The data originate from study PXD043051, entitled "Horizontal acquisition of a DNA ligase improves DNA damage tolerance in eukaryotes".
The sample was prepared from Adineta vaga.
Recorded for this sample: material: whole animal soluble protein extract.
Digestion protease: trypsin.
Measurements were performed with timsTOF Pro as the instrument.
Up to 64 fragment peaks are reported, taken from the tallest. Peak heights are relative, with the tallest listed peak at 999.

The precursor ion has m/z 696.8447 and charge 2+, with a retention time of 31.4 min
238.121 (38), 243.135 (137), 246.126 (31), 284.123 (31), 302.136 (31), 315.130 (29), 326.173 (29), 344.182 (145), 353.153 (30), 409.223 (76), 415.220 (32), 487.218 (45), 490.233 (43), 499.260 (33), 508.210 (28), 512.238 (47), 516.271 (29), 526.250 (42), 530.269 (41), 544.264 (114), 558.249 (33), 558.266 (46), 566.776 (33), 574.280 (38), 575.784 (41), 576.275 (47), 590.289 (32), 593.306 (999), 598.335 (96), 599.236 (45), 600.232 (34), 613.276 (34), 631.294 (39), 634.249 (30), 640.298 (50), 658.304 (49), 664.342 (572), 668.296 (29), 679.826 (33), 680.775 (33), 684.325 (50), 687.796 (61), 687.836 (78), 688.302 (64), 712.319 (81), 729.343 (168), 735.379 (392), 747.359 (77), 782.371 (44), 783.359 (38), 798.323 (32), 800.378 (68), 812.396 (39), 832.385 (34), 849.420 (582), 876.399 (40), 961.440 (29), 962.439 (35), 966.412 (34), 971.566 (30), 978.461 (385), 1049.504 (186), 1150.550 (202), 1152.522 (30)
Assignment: LETAENAAPSSFR
Confidence: very high
Runners-up: none
Mods: none; Calculated monoisotopic mass: 1391.6681 Da; Error: +4.8 ppm; Share of listed intensity explained: 79%; Bonds covered: 9 of 12; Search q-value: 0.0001; Source protein: Dynein heavy chain tail domain-containing protein (QVE165_LOCUS1786, A0A813PK09); Neutral mass: 1391.675 Da
Assignments:
* 243.135 = b2
* 284.123 = int. ETA-H2O
* 302.136 = int. ETA
* 315.130 = int. AEN
* 326.173 = b3-H2O
* 344.182 = b3
* 409.223 = y3
* 415.220 = b4
* 516.271 = a5
* 526.250 = b5-H2O
* 544.264 = b5
* 566.776 = y11-H2O 2+
* 575.784 = y11 2+
* 576.275 = y5-NH3
* 593.306 = y5
* 631.294 = y12-H2O 2+
* 640.298 = y12 2+
* 658.304 = b6
* 664.342 = y6
* 687.836 = p-H2O 2+
* 712.319 = b7-NH3
* 729.343 = b7
* 735.379 = y7
* 782.371 = b8-H2O
* 783.359 = b8-NH3
* 800.378 = b8
* 832.385 = y8-NH3
* 849.420 = y8
* 961.440 = y9-NH3
* 978.461 = y9
* 1049.504 = y10
* 1150.550 = y11